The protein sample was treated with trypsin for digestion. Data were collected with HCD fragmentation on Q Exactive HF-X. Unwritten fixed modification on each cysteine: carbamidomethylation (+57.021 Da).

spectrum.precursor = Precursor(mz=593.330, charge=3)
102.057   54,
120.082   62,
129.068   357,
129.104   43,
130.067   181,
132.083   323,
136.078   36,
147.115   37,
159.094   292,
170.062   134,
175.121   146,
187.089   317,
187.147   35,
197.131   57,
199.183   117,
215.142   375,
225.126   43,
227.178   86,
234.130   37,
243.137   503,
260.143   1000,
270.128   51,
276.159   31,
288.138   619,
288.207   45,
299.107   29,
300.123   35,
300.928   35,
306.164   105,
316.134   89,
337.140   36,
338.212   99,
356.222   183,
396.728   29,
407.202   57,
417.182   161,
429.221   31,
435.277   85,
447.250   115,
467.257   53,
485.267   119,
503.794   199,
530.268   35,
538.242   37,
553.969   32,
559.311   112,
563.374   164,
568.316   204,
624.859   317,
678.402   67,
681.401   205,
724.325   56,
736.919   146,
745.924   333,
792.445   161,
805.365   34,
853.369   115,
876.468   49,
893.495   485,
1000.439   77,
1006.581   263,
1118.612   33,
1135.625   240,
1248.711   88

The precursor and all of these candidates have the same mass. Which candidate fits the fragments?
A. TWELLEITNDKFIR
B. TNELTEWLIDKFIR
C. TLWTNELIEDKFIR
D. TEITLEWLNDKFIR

Answer: A

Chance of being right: 99%
Identified fragments:
102.057 → immonium E
120.082 → immonium F
159.094 → immonium W
175.121 → y1
187.147 → int IT-CO
197.131 → int IT-H2O
199.183 → int LL-CO
215.142 → int IT
225.126 → int EL-H2O
227.178 → int LL
243.137 → int EL
260.143 → a2
270.128 → b2-H2O
288.138 → b2
288.207 → y2
316.134 → int WE
338.212 → int ELL-H2O
356.222 → int ELL
396.728 → y6++
417.182 → b3
429.221 → int WEL
435.277 → y3
447.250 → y7++
485.267 → int ELLE
503.794 → y8++
530.268 → b4
559.311 → y9-H2O++
563.374 → y4
568.316 → y9++
624.859 → y10++
678.402 → y5
681.401 → y11++
736.919 → y12-H2O++
745.924 → y12++
792.445 → y6
876.468 → y7-NH3
893.495 → y7
1006.581 → y8
1135.625 → y9
1248.711 → y10
Likely co-fragmented peptide: WFEWMMEK, 2+, precursor 593.77. Ions: y1 147.115, y2 276.159, y3 407.202, y4 538.242, y5 724.325, y6 853.369, y7 1000.439